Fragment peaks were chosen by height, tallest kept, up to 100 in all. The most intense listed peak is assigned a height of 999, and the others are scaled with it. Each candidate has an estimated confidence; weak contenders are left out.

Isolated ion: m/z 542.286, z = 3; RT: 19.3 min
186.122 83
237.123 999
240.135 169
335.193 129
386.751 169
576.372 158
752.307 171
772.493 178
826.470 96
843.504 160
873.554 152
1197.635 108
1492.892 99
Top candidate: TYEKDDTPVKLTSK (strong, 90%)
Mods: none | Theoretical neutral mass: 1623.8356 Da | Bonds covered: 4 of 13 | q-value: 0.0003 | Stretches of unproven order: T1-D6, P8-V9, K10-L11, T12-K14
Peak labels:
ion	m/z
y3 +TSK	335.19
y5 +KL	576.37
y7 +PV	772.49
y7^2+	386.75
b6	752.31
a2	237.12

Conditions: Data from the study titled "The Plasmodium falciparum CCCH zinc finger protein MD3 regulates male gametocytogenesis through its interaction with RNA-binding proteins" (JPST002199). Sample details: organism: Plasmodium falciparum. Proteolysis: trypsin. Fragmentation = HCD.